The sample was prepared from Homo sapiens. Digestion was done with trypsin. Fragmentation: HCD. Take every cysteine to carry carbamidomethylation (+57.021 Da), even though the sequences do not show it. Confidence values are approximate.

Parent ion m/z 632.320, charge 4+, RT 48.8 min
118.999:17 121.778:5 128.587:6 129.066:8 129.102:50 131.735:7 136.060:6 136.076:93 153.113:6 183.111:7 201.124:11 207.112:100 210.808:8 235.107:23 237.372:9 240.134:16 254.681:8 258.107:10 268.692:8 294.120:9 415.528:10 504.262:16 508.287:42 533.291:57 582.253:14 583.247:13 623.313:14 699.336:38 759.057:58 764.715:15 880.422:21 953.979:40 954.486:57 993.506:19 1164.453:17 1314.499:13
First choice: AYEQKPADLLM[Oxidation]EKLEQDFVSR (confidence 90%)
Mods: oxidation on M11
Formula: C111H176N28O37S
Explained intensity: 57%
Protein match: DNA excision repair protein ERCC-1 (ERCC1, P07992)
Location: 214-234
Taxon: Homo sapiens
Precursor neutral mass: 2525.251 Da
Peak identities: y4 = 508.287 | y5 = 623.313 | y7 = 880.422 | y8 = 993.506 | y11²⁺ = 699.336 | y12³⁺ = 504.262 | y16²⁺ = 953.979 | y19³⁺ = 764.715 | b2 = 235.107 | a2 = 207.112 | EQ internal = 258.107 | imm Y = 136.076 | y16²⁺ M+1 = 954.486